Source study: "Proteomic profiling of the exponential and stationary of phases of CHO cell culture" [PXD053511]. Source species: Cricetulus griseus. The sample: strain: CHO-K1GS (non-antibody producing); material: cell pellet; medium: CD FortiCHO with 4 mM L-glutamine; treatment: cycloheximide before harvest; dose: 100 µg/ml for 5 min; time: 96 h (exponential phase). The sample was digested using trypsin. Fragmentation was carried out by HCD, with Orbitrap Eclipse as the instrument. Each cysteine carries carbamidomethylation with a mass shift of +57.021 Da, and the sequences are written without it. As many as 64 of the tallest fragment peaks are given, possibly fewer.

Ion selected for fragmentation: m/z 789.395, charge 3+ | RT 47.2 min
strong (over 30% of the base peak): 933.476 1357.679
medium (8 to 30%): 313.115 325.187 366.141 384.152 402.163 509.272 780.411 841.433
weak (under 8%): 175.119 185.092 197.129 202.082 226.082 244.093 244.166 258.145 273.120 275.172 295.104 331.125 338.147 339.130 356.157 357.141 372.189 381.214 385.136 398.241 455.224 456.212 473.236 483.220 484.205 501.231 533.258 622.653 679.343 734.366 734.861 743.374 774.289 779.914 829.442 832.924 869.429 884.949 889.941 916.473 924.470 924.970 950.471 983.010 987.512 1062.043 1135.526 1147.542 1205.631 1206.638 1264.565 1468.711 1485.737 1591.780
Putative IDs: {"ENSAVPSPVQPLCASPAKEEQK": 0.99}
Modifications: only the fixed ones; Chemical formula: C100H164N28O36S; Share of listed intensity explained: 79%; Order taken from the database: E1-N2, P8-V9, P11-L12, P16-K18, Q21-K22
Peak identities: y17++ (933.476), y12+ (1357.679), y15++ (841.433), b4-H2O+ (384.152), b4+ (402.163), b3-H2O+ (313.115), int(PSPVQ) (509.272), int(PVQ) (325.187), y18++ (983.010), y17-NH3++ (924.970), b5+ (501.231), y16++ (884.949), y17-H2O++ (924.470), y7+ (829.442), a5+ (473.236), y12++ (679.343), b2+ (244.093), b3+ (331.125), b2-H2O+ (226.082), b5-H2O+ (483.220), int(VPSP) (381.214), y13-NH3++ (734.861), y10+ (1147.542), y8+ (916.473), y9+ (987.512), b4-NH3+ (385.136), y2-NH3+ (258.145), y13+ (1485.737), y13-NH3+ (1468.711), int(NSA) (273.120), y13++ (743.374), y15-NH3++ (832.924), int(VP) (197.129), int(PS) (185.092), y4+ (533.258), y20++ (1062.043), y2+ (275.172), int(NSAV) (372.189), b5-NH3+ (484.205), y13-H2O++ (734.366), int(NS) (202.082)